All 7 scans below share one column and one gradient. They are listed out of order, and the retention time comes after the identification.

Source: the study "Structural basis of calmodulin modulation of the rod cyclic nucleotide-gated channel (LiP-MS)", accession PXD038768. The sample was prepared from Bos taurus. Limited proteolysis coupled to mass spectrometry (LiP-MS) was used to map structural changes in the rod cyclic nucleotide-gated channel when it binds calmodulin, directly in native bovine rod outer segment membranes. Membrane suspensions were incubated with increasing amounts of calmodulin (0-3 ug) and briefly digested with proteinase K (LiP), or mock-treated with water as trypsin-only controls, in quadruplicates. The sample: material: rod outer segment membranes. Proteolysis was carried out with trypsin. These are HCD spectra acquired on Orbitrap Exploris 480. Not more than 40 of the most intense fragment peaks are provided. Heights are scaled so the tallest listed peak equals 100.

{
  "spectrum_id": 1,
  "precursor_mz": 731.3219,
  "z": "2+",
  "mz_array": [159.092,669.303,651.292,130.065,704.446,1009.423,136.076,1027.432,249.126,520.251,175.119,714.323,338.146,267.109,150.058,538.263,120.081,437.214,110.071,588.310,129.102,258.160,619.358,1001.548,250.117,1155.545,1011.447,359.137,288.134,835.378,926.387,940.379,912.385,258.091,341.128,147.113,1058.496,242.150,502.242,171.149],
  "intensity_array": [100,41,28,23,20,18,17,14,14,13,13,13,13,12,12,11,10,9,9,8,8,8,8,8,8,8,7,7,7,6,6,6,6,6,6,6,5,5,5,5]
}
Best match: EHAVTMPC(+57.02)TWVM (prob. 99%)
Peak identities:
y1	150.058
y2	249.126
b2	267.109
b3	338.146
b4	437.214
b5	538.263
b6	669.303
b8	926.387
b9	1027.432
b5-H2O	520.251
b6-H2O	651.292
b9-H2O	1009.423
internal PC(+57.02)	258.091
internal TW	288.134
internal PC(+57.02)T-H2O	341.128
internal PC(+57.02)T	359.137
imm H	110.071
imm W	159.092
RT (min): 98.7

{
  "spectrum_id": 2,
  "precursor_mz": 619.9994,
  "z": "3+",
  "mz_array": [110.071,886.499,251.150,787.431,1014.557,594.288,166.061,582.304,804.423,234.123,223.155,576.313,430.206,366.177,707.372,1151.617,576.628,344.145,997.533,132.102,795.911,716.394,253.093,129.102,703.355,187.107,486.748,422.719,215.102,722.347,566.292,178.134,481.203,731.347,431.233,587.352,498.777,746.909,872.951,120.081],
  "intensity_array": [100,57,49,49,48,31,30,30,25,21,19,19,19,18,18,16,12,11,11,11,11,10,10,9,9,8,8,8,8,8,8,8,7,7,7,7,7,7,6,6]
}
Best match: LHDVELHQVAERVEAL (prob. 99%)
Peak identities:
y1	132.102
y5	587.352
y6	716.394
y7	787.431
y8	886.499
y9	1014.557
y10	1151.617
y10 2+	576.313
y13 2+	746.909
y14 2+	804.423
y15 2+	872.951
y15 3+	582.304
b2	251.150
b3	366.177
b5	594.288
b6	707.372
b7 2+	422.719
b8 2+	486.748
y9-NH3	997.533
y9-H2O 2+	498.777
y14-NH3 2+	795.911
a2	223.155
a5	566.292
internal DV-CO	187.107
internal DV	215.102
internal HD	253.093
internal DVE	344.145
internal HDVE	481.203
imm H	110.071
RT (min): 87.7

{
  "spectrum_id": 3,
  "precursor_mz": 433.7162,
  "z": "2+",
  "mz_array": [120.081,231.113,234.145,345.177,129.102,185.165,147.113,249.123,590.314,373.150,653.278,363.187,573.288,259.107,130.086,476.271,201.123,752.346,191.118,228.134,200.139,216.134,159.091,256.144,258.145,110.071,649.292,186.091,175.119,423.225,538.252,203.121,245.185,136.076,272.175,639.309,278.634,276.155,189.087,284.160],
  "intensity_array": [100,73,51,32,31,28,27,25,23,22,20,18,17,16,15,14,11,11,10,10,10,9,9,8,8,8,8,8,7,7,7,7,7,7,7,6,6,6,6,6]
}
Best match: EFNLESK (prob. 99%)
Peak identities:
y1	147.113
y2	234.145
y3	363.187
y4	476.271
y5	590.314
y1-H2O	129.102
y1-NH3	130.086
y2-H2O	216.134
y3-H2O	345.177
y5-NH3	573.288
b2-H2O	259.107
b3-H2O	373.150
a2	249.123
internal NL-CO	200.139
internal NL	228.134
imm F	120.081
RT (min): 44.0

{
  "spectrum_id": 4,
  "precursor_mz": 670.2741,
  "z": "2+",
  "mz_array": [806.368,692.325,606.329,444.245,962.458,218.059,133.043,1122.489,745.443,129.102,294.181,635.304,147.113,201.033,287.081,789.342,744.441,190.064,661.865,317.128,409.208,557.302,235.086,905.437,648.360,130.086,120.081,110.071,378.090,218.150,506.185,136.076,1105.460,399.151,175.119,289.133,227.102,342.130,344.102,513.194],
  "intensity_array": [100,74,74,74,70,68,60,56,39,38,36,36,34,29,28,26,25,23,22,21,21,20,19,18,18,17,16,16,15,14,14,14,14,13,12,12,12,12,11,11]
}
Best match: GC(+57.02)C(+57.02)GVNGPEDFK (prob. 99%)
Peak identities:
y1	147.113
y2	294.181
y3	409.208
y5	635.304
y6	692.325
y7	806.368
y8	905.437
y9	962.458
y10	1122.489
b2	218.059
b3	378.090
y1-H2O	129.102
y1-NH3	130.086
y7-NH3	789.342
y10-NH3	1105.460
a2	190.064
internal PE	227.102
internal C(+57.02)GV	317.128
internal PED	342.130
internal GPED	399.151
imm F	120.081
imm C(cam)	133.043
RT (min): 44.2

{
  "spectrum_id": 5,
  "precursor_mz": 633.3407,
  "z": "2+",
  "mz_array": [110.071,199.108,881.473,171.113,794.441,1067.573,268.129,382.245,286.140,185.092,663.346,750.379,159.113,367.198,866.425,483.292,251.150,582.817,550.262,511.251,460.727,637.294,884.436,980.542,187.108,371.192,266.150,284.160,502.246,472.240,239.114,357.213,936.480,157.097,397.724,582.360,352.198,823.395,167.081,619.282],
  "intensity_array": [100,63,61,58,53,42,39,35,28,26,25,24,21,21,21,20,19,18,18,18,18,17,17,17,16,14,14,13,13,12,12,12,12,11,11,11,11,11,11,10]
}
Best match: TPSVSPDVTHLL (prob. 99%)
Peak identities:
y3	382.245
y4	483.292
y5	582.360
y7	794.441
y7 2+	397.724
y8	881.473
y9	980.542
y10	1067.573
y11 2+	582.817
b2	199.108
b3	286.140
b5	472.240
b9	884.436
b10 2+	511.251
b3-H2O	268.129
b4-H2O	367.198
b9-H2O	866.425
b10-H2O 2+	502.246
a2	171.113
internal PS-CO	157.097
internal SV-CO	159.113
internal PS-H2O	167.081
internal PS	185.092
internal SV	187.108
internal TH	239.114
internal HL	251.150
internal PSV-H2O	266.150
internal PSV	284.160
internal THL	352.198
internal PSVS	371.192
internal PDVTH	550.262
internal PDVTHL	663.346
imm H	110.071
RT (min): 94.4

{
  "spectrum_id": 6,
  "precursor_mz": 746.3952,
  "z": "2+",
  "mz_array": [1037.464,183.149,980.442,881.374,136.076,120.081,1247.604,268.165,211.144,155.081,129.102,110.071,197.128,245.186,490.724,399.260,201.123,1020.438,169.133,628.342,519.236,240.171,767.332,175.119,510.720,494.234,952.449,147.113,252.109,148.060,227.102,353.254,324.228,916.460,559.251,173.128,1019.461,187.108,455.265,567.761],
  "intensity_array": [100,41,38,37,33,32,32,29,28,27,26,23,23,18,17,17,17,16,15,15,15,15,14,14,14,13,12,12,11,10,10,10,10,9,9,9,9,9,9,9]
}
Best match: HNELTGDNVGPLIL (prob. 99%)
Peak identities:
y2	245.186
b2	252.109
b4	494.234
b7	767.332
b8	881.374
b9	980.442
b9 2+	490.724
b10	1037.464
b10 2+	519.236
b11 2+	567.761
b12	1247.604
b10-H2O	1019.461
b10-NH3	1020.438
b10-NH3 2+	510.720
b11-NH3 2+	559.251
a9	952.449
internal GP	155.081
internal PL-CO	183.149
internal PL	211.144
internal GPL	268.165
internal PLI	324.228
imm H	110.071
RT (min): 104.4

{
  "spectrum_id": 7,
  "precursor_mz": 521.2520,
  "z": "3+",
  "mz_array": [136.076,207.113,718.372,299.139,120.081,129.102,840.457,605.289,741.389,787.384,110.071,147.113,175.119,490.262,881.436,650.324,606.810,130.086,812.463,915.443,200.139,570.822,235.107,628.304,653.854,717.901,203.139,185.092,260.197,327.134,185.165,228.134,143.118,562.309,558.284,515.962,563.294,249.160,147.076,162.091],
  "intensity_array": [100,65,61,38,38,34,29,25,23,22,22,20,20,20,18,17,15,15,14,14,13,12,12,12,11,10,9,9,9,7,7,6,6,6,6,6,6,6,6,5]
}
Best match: SFDPSLQHSTTWR (prob. 99%)
Peak identities:
y1	175.119
y4	563.294
y5	650.324
y6	787.384
y7	915.443
y9 2+	558.284
y10 2+	606.810
b2	235.107
a2	207.113
imm H	110.071
imm F	120.081
RT (min): 63.4